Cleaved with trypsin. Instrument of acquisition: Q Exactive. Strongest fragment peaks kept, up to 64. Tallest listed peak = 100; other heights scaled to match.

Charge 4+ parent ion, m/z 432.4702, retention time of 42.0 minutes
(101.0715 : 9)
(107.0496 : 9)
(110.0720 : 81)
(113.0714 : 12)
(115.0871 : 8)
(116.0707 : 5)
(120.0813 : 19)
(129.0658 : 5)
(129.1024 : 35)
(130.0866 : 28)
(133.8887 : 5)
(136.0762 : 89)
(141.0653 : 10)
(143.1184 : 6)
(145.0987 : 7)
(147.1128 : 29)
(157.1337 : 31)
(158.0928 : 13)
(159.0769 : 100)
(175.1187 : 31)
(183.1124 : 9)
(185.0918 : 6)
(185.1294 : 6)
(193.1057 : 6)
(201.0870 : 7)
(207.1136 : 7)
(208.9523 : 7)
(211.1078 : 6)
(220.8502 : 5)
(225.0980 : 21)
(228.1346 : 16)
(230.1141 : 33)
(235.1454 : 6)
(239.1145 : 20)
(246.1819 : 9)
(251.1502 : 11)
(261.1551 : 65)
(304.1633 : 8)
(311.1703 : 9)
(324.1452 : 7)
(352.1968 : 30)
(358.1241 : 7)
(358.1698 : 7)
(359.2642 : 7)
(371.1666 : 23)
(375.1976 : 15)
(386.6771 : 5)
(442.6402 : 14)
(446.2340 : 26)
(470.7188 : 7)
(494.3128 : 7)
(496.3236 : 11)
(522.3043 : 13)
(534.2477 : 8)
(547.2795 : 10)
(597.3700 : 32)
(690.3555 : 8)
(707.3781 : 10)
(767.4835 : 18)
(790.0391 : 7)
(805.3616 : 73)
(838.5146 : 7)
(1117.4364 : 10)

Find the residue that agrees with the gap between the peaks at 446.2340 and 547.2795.
The residue matching the gap of 101.0455 is threonine (T), residue mass 101.0477.

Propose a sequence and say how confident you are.
SQHSHIDYVLTAAER
How sure: very strong, 99%

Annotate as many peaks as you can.
175.1187 = y(1) | 304.1633 = y(2) | 375.1976 = y(3) | 446.2340 = y(4) | 547.2795 = y(5) | 805.3616 = b(7) | 534.2477 = b(9)^2+ | 158.0928 = y(1)-17 | 358.1698 = y(3)-17 | 101.0715 = imm(Q) | 110.0720 = imm(H) | 136.0762 = imm(Y)
Probable second peptide in the scan: TGALNAGITHLVK, charge 3, m/z 432.26; its peaks: 147.1128 = y(1) | 159.0769 = b(2) | 230.1141 = b(3) | 246.1819 = y(2) | 359.2642 = y(3) | 496.3236 = y(4) | 597.3700 = y(5) | 838.5146 = y(8)